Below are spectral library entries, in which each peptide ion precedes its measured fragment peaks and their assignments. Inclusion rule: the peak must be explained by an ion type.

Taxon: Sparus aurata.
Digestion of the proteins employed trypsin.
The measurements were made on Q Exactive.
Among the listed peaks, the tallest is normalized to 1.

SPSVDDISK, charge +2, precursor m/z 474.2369
70.066(1.00) immonium P;
72.081(0.35) immonium V;
84.081(0.32) immonium K-NH3;
86.097(0.67) immonium L/I;
88.040(0.03) immonium D;
129.102(0.35) y1-H2O;
130.086(0.13) y1-NH3;
147.112(0.24) y1;
157.097(0.48) a2;
159.112(0.14) internal SV-CO;
167.081(0.03) b2-H2O;
169.097(0.04) internal SV-H2O;
173.128(0.06) internal IS-CO;
183.113(0.03) internal IS-H2O;
185.092(0.30) b2;
187.107(0.08) internal SV;
201.123(0.07) internal IS;
216.134(0.05) y2-H2O;
229.118(0.04) internal DI;
234.144(0.17) y2;
254.113(0.08) b3-H2O;
272.123(0.05) b3;
330.128(0.06) internal VDD;
344.145(0.03) internal DDI;
347.228(0.11) y3;
417.161(0.08) internal SVDD;
430.721(0.18) y8++;
462.254(0.05) y4;
514.213(0.03) internal PSVDD;
577.282(0.13) y5;
676.350(0.06) y6;
763.381(0.15) y7
How sure: 0.99

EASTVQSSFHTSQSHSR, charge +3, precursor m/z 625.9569
173.092(0.82) a2;
173.129(0.33) internal TV-CO;
175.119(0.64) y1;
183.077(0.42) b2-H2O;
201.087(0.32) b2;
201.123(0.24) internal TV;
239.114(0.19) internal HT;
262.151(0.23) y2;
270.109(0.20) b3-H2O;
371.157(0.24) b4-H2O;
399.212(0.16) y3;
461.219(0.32) y8-H2O++;
486.240(0.22) y4;
630.787(0.76) y11++;
685.814(0.48) y12-H2O++;
686.308(1.00) b7-NH3;
694.820(0.42) y12++;
701.332(0.79) y6;
744.354(0.19) y13++;
744.853(0.30) y13++ 13C;
794.877(0.30) y14++;
802.380(0.75) y7;
838.387(0.23) y15++;
939.437(0.50) y8;
1086.505(0.30) y9;
1173.543(0.28) y10;
1260.574(0.31) y11
How sure: 0.99